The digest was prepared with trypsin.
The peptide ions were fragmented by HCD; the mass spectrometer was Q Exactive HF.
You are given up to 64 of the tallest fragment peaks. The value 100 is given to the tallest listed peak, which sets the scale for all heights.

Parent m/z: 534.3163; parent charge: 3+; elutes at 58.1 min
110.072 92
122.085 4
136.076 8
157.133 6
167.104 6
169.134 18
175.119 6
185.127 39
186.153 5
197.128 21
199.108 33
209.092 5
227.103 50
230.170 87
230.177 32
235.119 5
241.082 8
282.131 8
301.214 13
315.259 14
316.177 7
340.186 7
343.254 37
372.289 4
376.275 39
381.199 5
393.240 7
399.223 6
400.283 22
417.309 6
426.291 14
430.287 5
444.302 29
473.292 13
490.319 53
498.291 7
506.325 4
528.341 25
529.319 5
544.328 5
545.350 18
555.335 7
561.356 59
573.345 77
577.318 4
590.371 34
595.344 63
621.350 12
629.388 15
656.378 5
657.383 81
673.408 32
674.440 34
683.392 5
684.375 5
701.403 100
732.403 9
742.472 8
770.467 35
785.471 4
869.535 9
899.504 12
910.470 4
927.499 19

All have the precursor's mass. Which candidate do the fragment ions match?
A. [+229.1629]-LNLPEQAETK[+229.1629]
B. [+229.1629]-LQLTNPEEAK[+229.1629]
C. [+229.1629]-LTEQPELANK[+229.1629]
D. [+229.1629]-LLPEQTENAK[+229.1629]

[+229.1629]-LTEQPELANK[+229.1629], listed as C. Match counts for b and y ions: 2 for A, 2 for B, 9 for C and 3 for D.

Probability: 99%
Peak labels: 701.403 is b(4), 230.170 is tag ion, 573.345 is b(3), 561.356 is y(3), 490.319 is y(2), 376.275 is y(1), 343.254 is b(1), 674.440 is y(4), 673.408 is a(4), 444.302 is b(2), 927.499 is b(6), 545.350 is a(3), 315.259 is a(1), 426.291 is b(2)-H2O, 473.292 is y(2)-NH3, 899.504 is a(6), 393.240 is y(5)-H2O++, 555.335 is b(3)-H2O, 340.186 is int(PEL), 683.392 is b(4)-H2O, 544.328 is y(3)-NH3, 684.375 is b(4)-NH3, 785.471 is y(5)-H2O, 910.470 is b(6)-NH3